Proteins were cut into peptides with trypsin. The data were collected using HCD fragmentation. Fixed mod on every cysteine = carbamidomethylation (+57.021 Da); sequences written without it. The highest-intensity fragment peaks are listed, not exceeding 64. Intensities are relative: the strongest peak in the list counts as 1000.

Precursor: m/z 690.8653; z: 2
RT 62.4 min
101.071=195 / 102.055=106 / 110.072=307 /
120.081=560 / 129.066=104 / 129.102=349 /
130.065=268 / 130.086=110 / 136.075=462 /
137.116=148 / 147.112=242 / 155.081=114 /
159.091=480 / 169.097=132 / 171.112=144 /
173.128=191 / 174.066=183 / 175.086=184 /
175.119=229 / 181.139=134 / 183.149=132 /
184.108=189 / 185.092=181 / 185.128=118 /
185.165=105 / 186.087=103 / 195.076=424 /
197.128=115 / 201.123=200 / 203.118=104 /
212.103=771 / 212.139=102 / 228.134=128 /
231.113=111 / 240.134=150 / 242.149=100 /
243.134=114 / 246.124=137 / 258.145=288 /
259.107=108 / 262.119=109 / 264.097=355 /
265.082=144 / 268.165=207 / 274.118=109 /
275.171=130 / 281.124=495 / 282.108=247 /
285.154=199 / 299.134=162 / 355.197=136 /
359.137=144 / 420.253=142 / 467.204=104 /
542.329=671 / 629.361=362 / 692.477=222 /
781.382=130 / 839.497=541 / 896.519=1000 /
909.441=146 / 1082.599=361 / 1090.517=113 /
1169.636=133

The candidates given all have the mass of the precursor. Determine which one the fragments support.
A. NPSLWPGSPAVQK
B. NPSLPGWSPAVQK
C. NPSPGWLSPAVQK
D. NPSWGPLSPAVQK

It is D, NPSWGPLSPAVQK.

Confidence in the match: very high
Fragment assignments: 147.112: y1+ | 275.171: y2+ | 542.329: y5+ | 629.361: y6+ | 839.497: y8+ | 420.253: y8++ | 896.519: y9+ | 1082.599: y10+ | 1169.636: y11+ | 212.103: b2+ | 299.134: b3+ | 129.102: y1-H2O+ | 130.086: y1-NH3+ | 258.145: y2-NH3+ | 195.076: b2-NH3+ | 281.124: b3-H2O+ | 282.108: b3-NH3+ | 467.204: b4-H2O+ | 184.108: a2+ | 155.081: int GP | 169.097: int PA | 171.112: int AV | 173.128: int LS-CO | 185.092: int PS | 201.123: int LS | 228.134: int VQ | 246.124: int SW-CO | 268.165: int GPL | 274.118: int SW | 355.197: int GPLS | 101.071: imm(Q) | 159.091: imm(W)